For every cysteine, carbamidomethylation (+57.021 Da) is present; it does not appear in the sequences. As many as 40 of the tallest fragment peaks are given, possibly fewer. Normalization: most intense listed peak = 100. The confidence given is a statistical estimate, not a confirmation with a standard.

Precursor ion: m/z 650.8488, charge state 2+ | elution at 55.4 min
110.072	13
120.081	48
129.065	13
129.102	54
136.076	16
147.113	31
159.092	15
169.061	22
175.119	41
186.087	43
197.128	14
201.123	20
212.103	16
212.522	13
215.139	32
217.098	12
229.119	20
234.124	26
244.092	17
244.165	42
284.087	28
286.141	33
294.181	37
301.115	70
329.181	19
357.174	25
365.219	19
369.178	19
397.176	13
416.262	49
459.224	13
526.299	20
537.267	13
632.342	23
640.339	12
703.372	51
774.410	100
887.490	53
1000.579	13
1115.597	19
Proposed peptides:
1. GQDLLAATDLQR - confident, 99%
Calculated mass: 1299.6783 Da
Share of listed intensity explained: 53%
Backbone bonds with an ion: 8 of 11
From protein: Glutamyl-Q tRNA(Asp) synthetase (SAMN04488557_3400, A0A1I7NTA8)
Protein positions: 220-231
What each peak is: 169.06 -> b2-NH3 | 175.12 -> y1 | 186.09 -> b2 | 201.12 -> internal DL-CO | 229.12 -> internal DL | 244.09 -> internal QD | 284.09 -> b3-NH3 | 301.12 -> b3 | 357.17 -> internal QDL | 397.18 -> b4-NH3 | 416.26 -> y3 | 632.34 -> y5 | 703.37 -> y6 | 774.41 -> y7 | 887.49 -> y8 | 1000.58 -> y9 | 1115.60 -> y10

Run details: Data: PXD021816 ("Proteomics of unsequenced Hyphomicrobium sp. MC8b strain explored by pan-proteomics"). The sample was obtained from Hyphomicrobium sp. MC8b. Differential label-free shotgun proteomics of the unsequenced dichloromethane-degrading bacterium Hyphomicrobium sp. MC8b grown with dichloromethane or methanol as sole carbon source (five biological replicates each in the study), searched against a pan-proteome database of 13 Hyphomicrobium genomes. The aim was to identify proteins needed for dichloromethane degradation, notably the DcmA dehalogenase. Cell pellets lysed in LDS buffer with bead beating; short SDS-PAGE, single gel band in-gel trypsin digestion; nanoLC C18 90-min gradient on Q Exactive HF, Top20 data-dependent HCD, label-free quantification. Recorded for this sample: strain: MC8b; material: cells; medium: mineral minimal medium; time: exponential phase; genome: PRJEB40967. Digest: trypsin. Analysis was carried out on Q Exactive HF.